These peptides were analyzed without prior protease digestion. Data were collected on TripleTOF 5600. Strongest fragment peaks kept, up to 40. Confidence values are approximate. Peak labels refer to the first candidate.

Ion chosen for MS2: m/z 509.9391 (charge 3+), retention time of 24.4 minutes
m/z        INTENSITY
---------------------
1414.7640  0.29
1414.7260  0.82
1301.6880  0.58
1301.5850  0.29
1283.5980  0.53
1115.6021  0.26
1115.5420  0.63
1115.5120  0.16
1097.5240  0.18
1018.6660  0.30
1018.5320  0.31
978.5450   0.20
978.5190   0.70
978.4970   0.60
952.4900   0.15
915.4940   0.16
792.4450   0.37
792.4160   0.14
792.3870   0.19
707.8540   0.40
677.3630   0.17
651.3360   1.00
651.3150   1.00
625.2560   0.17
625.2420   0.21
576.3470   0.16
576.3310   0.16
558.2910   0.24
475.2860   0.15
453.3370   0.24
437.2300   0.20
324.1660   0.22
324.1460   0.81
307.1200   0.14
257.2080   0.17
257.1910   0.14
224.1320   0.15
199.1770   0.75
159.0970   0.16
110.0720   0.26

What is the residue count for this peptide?
12 residues.

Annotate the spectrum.
imm(H) (110.0720) | a2 (199.1770) | int. WH (324.1460) | int. LWH (437.2300) | y4 (475.2860) | y9++ (558.2910) | y5 (576.3310) | int. WHWD (625.2560) | y10++ (651.3150) | y6 (677.3630) | y11++ (707.8540) | y7 (792.4160) | b7 (952.4900) | y8 (978.4970) | y9-H2O (1097.5240) | y9 (1115.5420) | y10-H2O (1283.5980) | y10 (1301.5850) | y11 (1414.7260)

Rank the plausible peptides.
{"LLWHWDTTQSLK": "99%"}

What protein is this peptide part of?
Low affinity immunoglobulin epsilon Fc receptor (FCER2, P06734), residues 43 to 54.

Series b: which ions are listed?
b7.

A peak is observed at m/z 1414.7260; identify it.
It is y11 at m/z 1414.7260: the last 11 residues (LWHWDTTQSLK), charge 1+.